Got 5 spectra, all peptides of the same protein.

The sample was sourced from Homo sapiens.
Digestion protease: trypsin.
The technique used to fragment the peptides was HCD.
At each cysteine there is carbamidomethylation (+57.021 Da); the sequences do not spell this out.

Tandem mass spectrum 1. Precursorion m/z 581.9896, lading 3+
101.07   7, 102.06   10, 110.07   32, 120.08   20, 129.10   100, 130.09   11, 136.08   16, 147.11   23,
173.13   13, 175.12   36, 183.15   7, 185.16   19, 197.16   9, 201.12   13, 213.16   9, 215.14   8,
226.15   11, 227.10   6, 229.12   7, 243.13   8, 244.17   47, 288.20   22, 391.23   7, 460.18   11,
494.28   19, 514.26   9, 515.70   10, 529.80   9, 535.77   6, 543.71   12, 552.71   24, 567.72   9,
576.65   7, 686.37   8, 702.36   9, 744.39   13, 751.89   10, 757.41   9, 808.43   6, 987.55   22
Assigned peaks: y1+ at 147.11; y2+ at 244.17; y3+ at 391.23; y8+ at 987.55; y8++ at 494.28; y9++ at 529.80; y12++ at 702.36; y13++ at 751.89; y14++ at 808.43; b6+ at 686.37; b7+ at 757.41; y1-H2O+ at 129.10; y1-NH3+ at 130.09; y2-H2O+ at 226.15; int. PEKEIF at 744.39; imm(E) at 102.06; imm(F) at 120.08
Putative IDs:
1. KLVESEAPEKEIFPK (99%)

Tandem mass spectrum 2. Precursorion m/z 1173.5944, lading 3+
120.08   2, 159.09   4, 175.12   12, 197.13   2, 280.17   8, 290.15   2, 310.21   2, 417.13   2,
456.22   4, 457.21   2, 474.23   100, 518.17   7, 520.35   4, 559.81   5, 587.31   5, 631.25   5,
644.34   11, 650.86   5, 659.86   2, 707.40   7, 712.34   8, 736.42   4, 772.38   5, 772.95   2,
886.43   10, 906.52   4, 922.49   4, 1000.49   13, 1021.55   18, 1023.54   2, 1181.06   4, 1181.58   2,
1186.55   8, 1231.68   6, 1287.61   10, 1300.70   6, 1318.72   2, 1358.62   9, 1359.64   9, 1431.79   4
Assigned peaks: y1+ at 175.12; y2+ at 290.15; y4+ at 474.23; y5+ at 587.31; y6+ at 644.34; y7+ at 772.38; y8+ at 886.43; y9+ at 1000.49; y10+ at 1186.55; y11+ at 1287.61; b2+ at 197.13; b3+ at 310.21; b5+ at 520.35; b7+ at 736.42; b9+ at 906.52; b10+ at 1021.55; b12+ at 1231.68; b13+ at 1318.72; b14+ at 1431.79; y4-H2O+ at 456.22; y4-NH3+ at 457.21; b13-H2O+ at 1300.70; int. DDAD at 417.13; imm(W) at 159.09
Putative IDs:
1. VPIPITN[Deamidated]GLDPLSLLTDDADVATWNNQGLPSDR (98%)

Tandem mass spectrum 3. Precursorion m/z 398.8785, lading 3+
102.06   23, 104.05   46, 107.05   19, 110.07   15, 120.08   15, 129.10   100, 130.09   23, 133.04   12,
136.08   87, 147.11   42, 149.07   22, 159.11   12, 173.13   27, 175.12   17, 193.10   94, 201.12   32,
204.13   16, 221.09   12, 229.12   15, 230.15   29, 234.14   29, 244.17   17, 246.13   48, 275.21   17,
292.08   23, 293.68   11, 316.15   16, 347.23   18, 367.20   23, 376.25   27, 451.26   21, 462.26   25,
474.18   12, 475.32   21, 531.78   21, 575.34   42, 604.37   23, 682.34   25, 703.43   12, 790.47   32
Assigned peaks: y1+ at 147.11; y2+ at 275.21; y3+ at 376.25; y4+ at 475.32; y5+ at 604.37; y6+ at 703.43; y7+ at 790.47; b2+ at 292.08; y1-H2O+ at 129.10; y1-NH3+ at 130.09; y5-H2O++ at 293.68; b4-H2O+ at 474.18; int. SVE at 316.15; imm(E) at 102.06; imm(M) at 104.05; imm(C(cam)) at 133.04
Putative IDs:
1. MCLSVEVTKK (99%)

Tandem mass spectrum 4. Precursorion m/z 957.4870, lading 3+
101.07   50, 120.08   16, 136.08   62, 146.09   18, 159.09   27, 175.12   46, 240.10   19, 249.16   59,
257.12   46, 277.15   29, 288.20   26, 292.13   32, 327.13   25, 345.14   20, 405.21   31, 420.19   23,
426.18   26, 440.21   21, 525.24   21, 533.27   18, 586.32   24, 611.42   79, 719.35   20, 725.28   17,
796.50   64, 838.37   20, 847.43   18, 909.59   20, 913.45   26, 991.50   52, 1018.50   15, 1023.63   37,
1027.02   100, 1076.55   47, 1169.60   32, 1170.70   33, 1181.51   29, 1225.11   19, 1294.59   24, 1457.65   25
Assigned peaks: y1+ at 175.12; y2+ at 288.20; y5+ at 611.42; y7+ at 796.50; y8+ at 909.59; y9+ at 1023.63; y10+ at 1170.70; y15++ at 913.45; y17++ at 991.50; y18++ at 1027.02; y19++ at 1076.55; y20++ at 1169.60; b2+ at 277.15; b3+ at 405.21; b4+ at 533.27; b5+ at 719.35; y14-NH3++ at 847.43; y18-NH3++ at 1018.50; y21-NH3++ at 1225.11; a2+ at 249.16; int. QQ at 257.12; int. YQ at 292.13; int. YQQ at 420.19; imm(Q) at 101.07; imm(F) at 120.08; imm(Y) at 136.08; imm(W) at 159.09
Putative IDs:
1. IYQQWVAGVDQDCHFNLGQPLILR (99%)
Likely also present: ENTIYIDEVLCMQMR (2+), giving b3+ at 345.14; y5+ at 725.28; y6+ at 838.37; y9+ at 1181.51; y10+ at 1294.59; y11+ at 1457.65

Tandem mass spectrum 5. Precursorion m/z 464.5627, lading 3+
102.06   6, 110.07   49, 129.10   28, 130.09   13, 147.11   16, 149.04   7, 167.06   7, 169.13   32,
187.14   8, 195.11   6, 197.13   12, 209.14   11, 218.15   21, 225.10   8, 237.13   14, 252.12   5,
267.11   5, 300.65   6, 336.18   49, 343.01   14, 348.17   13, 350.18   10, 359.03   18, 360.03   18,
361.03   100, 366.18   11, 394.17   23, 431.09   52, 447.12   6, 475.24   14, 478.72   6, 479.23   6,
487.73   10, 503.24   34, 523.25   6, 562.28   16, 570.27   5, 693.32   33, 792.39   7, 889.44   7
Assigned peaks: y1+ at 147.11; y2+ at 218.15; y6+ at 562.28; y7+ at 693.32; y8+ at 792.39; y9+ at 889.44; b2+ at 237.13; b3+ at 366.18; b4+ at 503.24; b4++ at 252.12; b5++ at 300.65; b6++ at 350.18; b9++ at 487.73; b10++ at 523.25; y1-H2O+ at 129.10; y1-NH3+ at 130.09; b3-H2O+ at 348.17; b9-H2O++ at 478.72; a2+ at 209.14; a4+ at 475.24; int. PV-CO at 169.13; int. PV at 197.13; int. EH at 267.11; imm(E) at 102.06; imm(H) at 110.07; b9-H2O++ isotope at 479.23
Putative IDs:
1. HVEHPVMSGAEAK (99%)

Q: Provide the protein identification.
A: Dynein axonemal heavy chain 17 (DNAH17, Q9UFH2).